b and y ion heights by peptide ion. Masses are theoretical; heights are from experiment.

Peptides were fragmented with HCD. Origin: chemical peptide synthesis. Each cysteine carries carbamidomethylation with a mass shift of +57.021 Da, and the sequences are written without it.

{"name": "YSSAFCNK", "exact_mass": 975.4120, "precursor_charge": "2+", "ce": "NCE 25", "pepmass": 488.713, "m_z": [147.1128, 251.1026, 261.1557, 284.6310, 338.1347, 363.6656, 407.1816, 409.1718, 421.1864, 568.2548, 639.2919, 726.3239, 813.3560], "int": [30, 450, 60, 30, 20, 40, 20, 20, 130, 310, 210, 999, 519], "ann": ["y1", "b2", "y2", "y4++", "b3", "y6++", "y7++", "b4", "y3", "y4", "y5", "y6", "y7"]}

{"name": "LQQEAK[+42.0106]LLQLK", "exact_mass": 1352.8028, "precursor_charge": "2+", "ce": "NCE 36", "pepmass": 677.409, "m_z": [147.1128, 242.1499, 260.1969, 370.2085, 388.2554, 392.7682, 499.2511, 501.3395, 570.2882, 614.4236, 740.3937, 784.5291, 853.4778, 855.5662, 984.6088, 1112.6674], "int": [240, 999, 330, 60, 290, 30, 150, 500, 30, 420, 40, 240, 60, 320, 250, 250], "ann": ["y1", "b2", "y2", "b3", "y3", "y6++", "b4", "y4", "b5", "y5", "b6", "y6", "b7", "y7", "y8", "y9"]}

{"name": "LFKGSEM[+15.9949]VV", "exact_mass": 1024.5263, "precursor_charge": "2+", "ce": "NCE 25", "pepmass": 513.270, "m_z": [118.0863, 217.1547, 261.1598, 364.1901, 389.2547, 405.1967, 454.7310, 493.2327, 533.3082, 637.2861, 662.3508, 765.3811, 809.3862, 908.4546, 912.4495], "int": [260, 320, 170, 60, 30, 999, 450, 20, 30, 20, 70, 260, 649, 310, 110], "ann": ["y1", "y2", "b2", "y3", "b3", "b7++", "b8++", "y4", "b5", "y6", "b6", "y7", "b7", "b8", "y8"]}

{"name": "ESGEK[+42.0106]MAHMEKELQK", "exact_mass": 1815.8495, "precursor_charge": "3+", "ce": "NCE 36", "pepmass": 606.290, "m_z": [147.1128, 217.0819, 274.1034, 275.1714, 388.2554, 517.2980, 521.7711, 557.2897, 622.8099, 645.3930, 707.8627, 772.3840, 774.4356, 800.8947, 844.4108, 905.4761, 1042.5350, 1113.5721], "int": [569, 90, 80, 240, 240, 220, 729, 569, 749, 240, 999, 60, 330, 490, 190, 739, 420, 390], "ann": ["y1", "b2", "b3", "y2", "y3", "y4", "y8++", "y9++", "y10++", "y5", "y11++", "y12++", "y6", "y13++", "y14++", "y7", "y8", "y9"]}

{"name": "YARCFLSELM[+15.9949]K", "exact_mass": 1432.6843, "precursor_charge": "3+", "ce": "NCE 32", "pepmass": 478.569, "m_z": [147.1128, 235.1077, 294.1482, 312.1571, 349.6576, 391.2088, 406.1996, 407.2323, 449.7156, 536.2748, 551.2395, 600.2992, 623.3069, 635.8177, 698.3079, 736.3909, 811.3920, 898.4240, 1027.4666], "int": [134, 61, 366, 73, 110, 110, 24, 378, 37, 171, 244, 85, 999, 219, 865, 110, 146, 24, 37], "ann": ["y1", "b2", "y2", "y5++", "b5++", "b3", "b6++", "y3", "b7++", "y4", "b4", "y9++", "y5", "y10++", "b5", "y6", "b6", "b7", "b8"]}

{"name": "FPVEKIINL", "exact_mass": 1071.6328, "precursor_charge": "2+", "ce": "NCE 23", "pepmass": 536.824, "m_z": [132.1019, 245.1284, 246.1448, 344.1969, 359.2289, 414.7631, 463.2895, 471.2764, 473.2395, 600.4079, 601.3344, 714.4185, 729.4505, 827.5026, 828.5189, 925.5717, 941.5455], "int": [30, 150, 120, 50, 20, 40, 999, 80, 30, 30, 20, 60, 130, 150, 350, 80, 30], "ann": ["y1", "b2", "y2", "b3", "y3", "y7++", "y8++", "b8++", "b4", "y5", "b5", "b6", "y6", "b7", "y7", "y8", "b8"]}

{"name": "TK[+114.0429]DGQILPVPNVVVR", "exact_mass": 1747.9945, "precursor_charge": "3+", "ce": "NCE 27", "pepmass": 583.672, "m_z": [175.1190, 322.6536, 342.2136, 379.1956, 435.7376, 440.2742, 459.2198, 484.2640, 496.8162, 586.3671, 644.2998, 683.4199, 757.3839, 782.4883, 870.4680, 879.5411, 992.6251, 1066.5891], "int": [10, 30, 150, 40, 40, 70, 10, 30, 30, 20, 240, 470, 589, 30, 170, 999, 10, 20], "ann": ["y1", "b5++", "y6++", "b6++", "b7++", "y8++", "b3", "b8++", "y9++", "y5", "b5", "y6", "b6", "y7", "b7", "y8", "y9", "b9"]}

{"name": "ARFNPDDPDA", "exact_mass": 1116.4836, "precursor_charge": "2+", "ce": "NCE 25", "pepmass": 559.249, "m_z": [205.0819, 228.1455, 302.1347, 351.1719, 408.6854, 417.1616, 457.2118, 489.2568, 514.7252, 629.2413, 701.3365, 816.3635], "int": [30, 30, 739, 40, 120, 90, 70, 320, 20, 150, 180, 999], "ann": ["y2", "b2", "y3", "b6++", "b7++", "y4", "b8++", "b4", "b9++", "y6", "b6", "b7"]}

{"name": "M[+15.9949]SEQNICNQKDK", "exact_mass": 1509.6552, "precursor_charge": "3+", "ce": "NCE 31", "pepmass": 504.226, "m_z": [147.1128, 235.0747, 262.1397, 316.6718, 364.1173, 390.2347, 396.6871, 453.2291, 492.1759, 510.2506, 518.2933, 574.2798, 606.2188, 632.3362, 638.8011, 682.3171, 719.3029, 792.3669, 905.4509, 1019.4938], "int": [320, 270, 320, 60, 150, 180, 559, 470, 120, 729, 140, 549, 290, 460, 450, 659, 70, 999, 170, 160], "ann": ["y1", "b2", "y2", "y5++", "b3", "y3", "y6++", "y7++", "b4", "y8++", "y4", "y9++", "b5", "y5", "y10++", "y11++", "b6", "y6", "y7", "y8"]}

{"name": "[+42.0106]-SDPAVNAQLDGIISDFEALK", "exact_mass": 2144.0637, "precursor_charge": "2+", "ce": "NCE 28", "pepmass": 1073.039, "m_z": [147.1128, 260.1969, 331.2340, 342.1296, 413.1667, 460.2766, 512.2351, 607.3450, 626.2780, 697.3151, 722.3719, 809.4039, 922.4880, 938.4578, 951.0044, 1035.5721, 1092.5935, 1207.6205, 1320.7046, 1448.7632, 1519.8003, 1633.8431], "int": [100, 130, 160, 519, 999, 120, 649, 110, 100, 470, 80, 290, 330, 320, 330, 110, 260, 879, 529, 210, 250, 370], "ann": ["y1", "y2", "y3", "b3", "b4", "y4", "b5", "y5", "b6", "b7", "y6", "y7", "y8", "b9", "y18++", "y9", "y10", "y11", "y12", "y13", "y14", "y15"]}